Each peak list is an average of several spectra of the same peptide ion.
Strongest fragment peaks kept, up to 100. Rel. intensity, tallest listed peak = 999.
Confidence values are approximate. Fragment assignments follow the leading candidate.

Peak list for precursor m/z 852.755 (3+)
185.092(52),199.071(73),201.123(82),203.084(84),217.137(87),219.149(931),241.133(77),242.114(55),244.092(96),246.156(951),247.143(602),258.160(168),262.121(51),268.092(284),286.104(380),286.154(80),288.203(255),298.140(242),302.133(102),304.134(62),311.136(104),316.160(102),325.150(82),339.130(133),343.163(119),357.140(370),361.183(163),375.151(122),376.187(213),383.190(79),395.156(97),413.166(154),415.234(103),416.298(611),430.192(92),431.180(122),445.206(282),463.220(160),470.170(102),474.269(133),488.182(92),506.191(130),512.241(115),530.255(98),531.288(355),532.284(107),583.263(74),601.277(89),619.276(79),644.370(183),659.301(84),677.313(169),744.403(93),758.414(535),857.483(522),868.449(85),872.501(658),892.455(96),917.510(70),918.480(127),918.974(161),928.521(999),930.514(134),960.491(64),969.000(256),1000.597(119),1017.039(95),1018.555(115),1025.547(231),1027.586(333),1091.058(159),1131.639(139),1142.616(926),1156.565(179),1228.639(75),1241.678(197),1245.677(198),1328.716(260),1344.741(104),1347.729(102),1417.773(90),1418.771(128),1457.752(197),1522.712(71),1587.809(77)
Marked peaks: 416.298 y3+, 872.501 y7+, 1000.597 y8+, 1131.639 y9+, 1245.677 y10+, 1344.741 y11+, 868.449 y14++, 918.974 y15++, 375.151 b4+, 506.191 b5+, 619.276 b6+, 960.491 y16-H2O++, 1017.039 y17-H2O++, 286.104 b3-H2O+, 357.140 b4-H2O+, 488.182 b5-H2O+, 304.134 internal TAM, 325.150 internal EVN-H2O, 343.163 internal EVN
Assignment: N[Deamidated]STAMLTTFN[Deamidated]EVNMKPIMDLRK (firm)
Molecular formula: C109H182N28O36S3
Calculated mass: 2555.2434 Da
Matched intensity: 21%
From protein: Dihydrolipoyllysine-residue succinyltransferase component of 2-oxoglutarate dehydrogenase complex (sucB, P0AFG6)
Protein's organism: Escherichia coli

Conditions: Species of origin: Escherichia coli. Fragmentation mode: HCD.